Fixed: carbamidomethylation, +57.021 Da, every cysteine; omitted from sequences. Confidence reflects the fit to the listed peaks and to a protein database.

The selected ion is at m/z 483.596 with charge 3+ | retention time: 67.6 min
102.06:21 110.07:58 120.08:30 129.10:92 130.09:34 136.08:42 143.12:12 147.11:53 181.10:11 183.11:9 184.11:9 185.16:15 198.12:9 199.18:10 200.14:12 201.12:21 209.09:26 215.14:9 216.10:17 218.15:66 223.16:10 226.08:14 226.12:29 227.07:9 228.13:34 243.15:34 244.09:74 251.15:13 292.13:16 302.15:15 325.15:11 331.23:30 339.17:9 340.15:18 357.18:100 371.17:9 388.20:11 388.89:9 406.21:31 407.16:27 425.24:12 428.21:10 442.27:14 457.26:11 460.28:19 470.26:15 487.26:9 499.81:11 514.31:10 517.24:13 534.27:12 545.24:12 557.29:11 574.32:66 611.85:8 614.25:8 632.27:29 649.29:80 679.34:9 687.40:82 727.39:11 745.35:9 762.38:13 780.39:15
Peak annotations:
  147.11 y(1)
  218.15 y(2)
  331.23 y(3)
  460.28 y(4)
  574.32 y(5)
  687.40 y(6)
  243.15 b(2)
  406.21 b(3)
  534.27 b(4)
  649.29 b(5)
  325.15 b(5)++
  762.38 b(6)
  129.10 y(1)-H2O
  130.09 y(1)-NH3
  200.14 y(2)-H2O
  201.12 y(2)-NH3
  442.27 y(4)-H2O
  557.29 y(5)-NH3
  226.12 b(2)-NH3
  388.20 b(3)-H2O
  517.24 b(4)-NH3
  632.27 b(5)-NH3
  745.35 b(6)-NH3
  216.10 int(QD-CO)
  228.13 int(LN)
  244.09 int(QD)
  292.13 int(YQ)
  357.18 int(QDI)
  407.16 int(YQD)
  428.21 int(NEIA)
  470.26 int(QDIL)
  102.06 immonium E
  136.08 immonium Y
Call: NKYQDILNEIAK
Confidence in the match: 0.99
Mods: none
Theoretical neutral mass: 1447.7671 Da
Matched intensity: 73%
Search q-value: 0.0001
Order not shown by the fragments: N1-K2

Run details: The specimen is from Mus musculus. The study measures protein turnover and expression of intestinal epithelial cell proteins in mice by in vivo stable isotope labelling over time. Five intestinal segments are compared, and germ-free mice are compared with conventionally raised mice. Recorded for this sample: fraction: SAX fraction pH 3. Digestion protease: trypsin. Fragmentation mode: HCD.